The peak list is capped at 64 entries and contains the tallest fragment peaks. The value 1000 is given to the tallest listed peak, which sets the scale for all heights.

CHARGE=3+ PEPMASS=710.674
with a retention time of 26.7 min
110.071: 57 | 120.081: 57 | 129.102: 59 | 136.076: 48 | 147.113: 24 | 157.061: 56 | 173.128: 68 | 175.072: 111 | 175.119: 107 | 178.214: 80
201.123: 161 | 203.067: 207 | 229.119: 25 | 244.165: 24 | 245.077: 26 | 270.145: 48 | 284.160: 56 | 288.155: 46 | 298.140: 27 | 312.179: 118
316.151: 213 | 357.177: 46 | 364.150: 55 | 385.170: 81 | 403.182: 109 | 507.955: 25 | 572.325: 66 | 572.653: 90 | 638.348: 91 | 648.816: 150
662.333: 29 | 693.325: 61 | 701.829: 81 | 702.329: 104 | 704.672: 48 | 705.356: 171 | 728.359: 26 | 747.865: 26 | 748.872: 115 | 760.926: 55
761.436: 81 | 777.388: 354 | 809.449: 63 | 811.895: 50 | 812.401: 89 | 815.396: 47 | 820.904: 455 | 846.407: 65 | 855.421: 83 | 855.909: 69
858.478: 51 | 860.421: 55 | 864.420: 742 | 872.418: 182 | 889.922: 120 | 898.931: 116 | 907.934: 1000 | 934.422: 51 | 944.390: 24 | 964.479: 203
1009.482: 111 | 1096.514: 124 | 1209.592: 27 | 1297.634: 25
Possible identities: {"DLSSSSGSLSLSHGSSSLEHR": 0.99}
Intensity explained: 71%; Cleavages seen: 16 of 20; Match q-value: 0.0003; Measured neutral mass: 2129.000 Da; Peptide ends: one end was not made by the enzyme; Residues the ladder does not order: D1-L2, S16-E19
Peak annotations:
y18^2	907.934
y17^2	864.420
y16^2	820.904
y15^2	777.388
b3	316.151
y8	872.418
y13^2	705.356
a2	201.123
y12^2	648.816
y10	1096.514
y2	312.179
y18-H2O^2	898.931
y14^2	748.872
internal-SS	175.072
y9	1009.482
b4	403.182
y1	175.119
b15^2 isotope	702.329
y16-H2O^2 isotope	812.401
b4-H2O	385.170
b15^2	701.829
y17-NH3^2	855.909
Imm-H	110.071
internal-SS-H2O	157.061
y16-H2O^2	811.895
p-H2O^3	704.672
y7	815.396
a3	288.155
y11	1209.592
b3-H2O	298.140
b2	229.119

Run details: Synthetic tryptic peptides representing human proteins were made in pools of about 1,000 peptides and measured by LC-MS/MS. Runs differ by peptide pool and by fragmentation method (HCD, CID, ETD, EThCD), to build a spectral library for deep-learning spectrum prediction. Sample details: run type: standard; material: synthetic tryptic peptide pool. Tandem mass spectra were obtained on Orbitrap Fusion ETD by means of HCD fragmentation. Sample: chemically synthesised peptides.